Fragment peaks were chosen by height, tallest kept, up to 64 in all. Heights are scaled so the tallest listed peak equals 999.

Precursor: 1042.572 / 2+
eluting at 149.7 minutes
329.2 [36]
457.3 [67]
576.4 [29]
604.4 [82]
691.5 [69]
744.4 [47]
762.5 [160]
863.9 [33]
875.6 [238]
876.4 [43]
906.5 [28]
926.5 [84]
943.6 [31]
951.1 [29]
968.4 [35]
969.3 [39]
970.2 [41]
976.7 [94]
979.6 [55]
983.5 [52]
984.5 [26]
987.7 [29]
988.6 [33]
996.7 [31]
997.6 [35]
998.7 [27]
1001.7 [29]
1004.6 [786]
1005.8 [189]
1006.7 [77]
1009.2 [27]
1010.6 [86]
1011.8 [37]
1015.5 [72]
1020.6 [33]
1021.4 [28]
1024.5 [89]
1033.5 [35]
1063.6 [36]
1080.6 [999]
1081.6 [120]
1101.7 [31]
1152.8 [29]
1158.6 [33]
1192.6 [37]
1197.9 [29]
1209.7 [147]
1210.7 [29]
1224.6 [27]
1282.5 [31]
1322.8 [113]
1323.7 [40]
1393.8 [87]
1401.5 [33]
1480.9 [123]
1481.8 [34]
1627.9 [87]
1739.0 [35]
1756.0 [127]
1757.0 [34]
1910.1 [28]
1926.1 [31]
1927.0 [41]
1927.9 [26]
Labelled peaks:
| m/z | ion |
|---|---|
| 926.5 | y9 |
| 983.5 | y10 +G |
| 1080.6 | y11 +P |
| 1209.7 | y12 +E |
| 1322.8 | y13 +L |
| 1393.8 | y14 +A |
| 1480.9 | y15 +S |
| 1627.9 | y16 +F |
| 1756.0 | y17 +Q |
| 329.2 | b1 +(+229.16)-V |
| 457.3 | b2 +Q |
| 604.4 | b3 +F |
| 691.5 | b4 +S |
| 762.5 | b5 +A |
| 875.6 | b6 +L |
| 1004.6 | b7 +E |
| 1101.7 | b8 +P |
| 1158.6 | b9 +G |
| 1910.1 | b17 |
| 1063.6 | y11-NH3 |
| 1192.6 | y12-NH3 |
| 1739.0 | y17-NH3 |
| 744.4 | b5-H2O |
| 987.7 | b7-NH3 |
| 576.4 | a3 |
| 976.7 | a7 |
| 876.4 | b6 13C |
| 984.5 | y10 13C |
| 1005.8 | b7 13C |
| 1081.6 | y11 13C |
| 1210.7 | y12 13C |
| 1323.7 | y13 13C |
| 1481.8 | y15 13C |
| 1757.0 | y17 13C |
Match: (+229.16)-VQFSALEPGPGPSAQTIR
Confidence: confident, 99%
Mods: a TMT 6/10/11-plex tag on the N-terminus
Formula: C90[13C]4H151N24[15N]O28
Monoisotopic mass: 2083.1265 Da
Intensity explained: 78%
Protein: Arrestin-C (Arr3, Q9EQP6)
Location: 168-185
Species: Mus musculus
Observed mass: 2083.129 Da

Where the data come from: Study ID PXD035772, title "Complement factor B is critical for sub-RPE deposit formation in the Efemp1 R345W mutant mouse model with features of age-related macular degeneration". This sample is of Mus musculus origin. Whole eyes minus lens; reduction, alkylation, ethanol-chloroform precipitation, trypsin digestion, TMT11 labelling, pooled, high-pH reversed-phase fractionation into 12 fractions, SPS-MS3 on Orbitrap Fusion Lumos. The peptides result from digestion with trypsin. How were the spectra acquired? On Orbitrap Fusion Lumos, using CID. Low-resolution MS/MS; allow 0.5 m/z on fragment masses.